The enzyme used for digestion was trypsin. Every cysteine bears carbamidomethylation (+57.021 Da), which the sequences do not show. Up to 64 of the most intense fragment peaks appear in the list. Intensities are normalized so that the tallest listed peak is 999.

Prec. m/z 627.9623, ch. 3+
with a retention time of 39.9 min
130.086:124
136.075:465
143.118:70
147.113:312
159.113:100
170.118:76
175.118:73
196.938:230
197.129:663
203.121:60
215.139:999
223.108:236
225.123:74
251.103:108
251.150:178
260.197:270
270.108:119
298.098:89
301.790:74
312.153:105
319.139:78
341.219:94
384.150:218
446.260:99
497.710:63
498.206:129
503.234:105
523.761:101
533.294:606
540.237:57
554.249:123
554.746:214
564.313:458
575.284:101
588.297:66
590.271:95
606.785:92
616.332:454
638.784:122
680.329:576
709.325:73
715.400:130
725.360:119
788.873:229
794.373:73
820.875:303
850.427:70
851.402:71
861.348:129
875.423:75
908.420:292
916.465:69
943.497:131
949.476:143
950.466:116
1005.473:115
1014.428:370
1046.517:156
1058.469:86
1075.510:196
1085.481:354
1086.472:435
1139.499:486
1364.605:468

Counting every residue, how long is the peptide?
Residues: 16.

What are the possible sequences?
EISYLHCEAVM(ox)SGELK (prob. 99%)

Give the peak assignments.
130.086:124 [y1-NH3]
136.075:465 [imm. Y]
143.118:70 [unknown]
147.113:312 [y1]
159.113:100 [unknown]
170.118:76 [unknown]
175.118:73 [unknown]
196.938:230 [unknown]
197.129:663 [unknown]
203.121:60 [unknown]
215.139:999 [a2]
223.108:236 [int SY-CO]
225.123:74 [b2-H2O]
251.103:108 [int SY]
251.150:178 [int LH]
260.197:270 [y2]
270.108:119 [unknown]
298.098:89 [int HC]
301.790:74 [unknown]
312.153:105 [b3-H2O]
319.139:78 [unknown]
341.219:94 [unknown]
384.150:218 [unknown]
446.260:99 [y4]
497.710:63 [unknown]
498.206:129 [unknown]
503.234:105 [unknown]
523.761:101 [unknown]
533.294:606 [y5]
540.237:57 [unknown]
554.249:123 [unknown]
554.746:214 [unknown]
564.313:458 [unknown]
575.284:101 [unknown]
588.297:66 [b5-H2O]
590.271:95 [unknown]
606.785:92 [y11-CH4SO(2+)]
616.332:454 [y6-CH4SO]
638.784:122 [y11(2+)]
680.329:576 [y6]
709.325:73 [unknown]
715.400:130 [y7-CH4SO]
725.360:119 [b6-H2O]
788.873:229 [unknown]
794.373:73 [unknown]
820.875:303 [unknown]
850.427:70 [y8]
851.402:71 [unknown]
861.348:129 [unknown]
875.423:75 [unknown]
908.420:292 [unknown]
916.465:69 [unknown]
943.497:131 [unknown]
949.476:143 [unknown]
950.466:116 [unknown]
1005.473:115 [unknown]
1014.428:370 [b8-H2O]
1046.517:156 [unknown]
1058.469:86 [unknown]
1075.510:196 [y10-CH4SO]
1085.481:354 [b9-H2O]
1086.472:435 [unknown]
1139.499:486 [y10]
1364.605:468 [unknown]

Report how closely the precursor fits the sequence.
The calculated m/z equals 627.9622; accordingly, the error equals +0.1 ppm.

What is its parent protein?
glutamine--fructose-6-phosphate transaminase (isomerizing) (SMACR_00314, A0A8S9A5X9), residues 580 to 595.